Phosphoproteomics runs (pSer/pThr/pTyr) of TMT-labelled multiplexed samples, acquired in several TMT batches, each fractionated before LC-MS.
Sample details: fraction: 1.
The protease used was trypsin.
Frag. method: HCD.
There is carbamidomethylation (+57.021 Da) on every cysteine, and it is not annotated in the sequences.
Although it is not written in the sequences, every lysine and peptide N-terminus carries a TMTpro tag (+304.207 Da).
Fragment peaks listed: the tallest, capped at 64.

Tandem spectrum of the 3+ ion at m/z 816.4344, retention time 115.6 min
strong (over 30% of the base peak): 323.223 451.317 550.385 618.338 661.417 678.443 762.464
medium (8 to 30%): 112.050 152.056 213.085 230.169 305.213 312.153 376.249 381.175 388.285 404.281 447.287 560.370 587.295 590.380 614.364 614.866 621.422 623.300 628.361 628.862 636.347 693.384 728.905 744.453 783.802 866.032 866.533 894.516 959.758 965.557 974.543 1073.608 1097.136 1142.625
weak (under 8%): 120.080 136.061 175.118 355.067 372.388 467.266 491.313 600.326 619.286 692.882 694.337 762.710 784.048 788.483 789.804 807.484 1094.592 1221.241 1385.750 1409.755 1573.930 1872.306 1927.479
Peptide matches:
#1 VSVATPDVS[Phospho]LEASEGAVK (0.99)
Modifications: phosphorylation on S9 | Chemical formula: C91[13C]14H178N21[15N]4O38P | Error: -1.6 ppm | Bonds covered: 15 of 17 | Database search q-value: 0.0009 | Order not shown by the fragments: P6-D7, S9-L10
Interpreted peaks: {"451.32": "y1 +K", "550.39": "y2 +V", "621.42": "y3 +A", "678.44": "y4 +G", "807.48": "y5 +E", "894.52": "y6 +S", "965.56": "y7 +A", "1094.59": "y8 +E", "404.28": "b1 +V", "491.31": "b2 +S", "590.38": "b3 +V", "661.42": "b4 +A", "762.46": "b5 +T", "974.54": "b7 +PD", "1073.61": "b8 +V", "744.45": "b5-H2O", "1142.63": "b9-H3PO4", "213.09": "internal-PD", "312.15": "internal-PDV", "305.21": "whole tag"}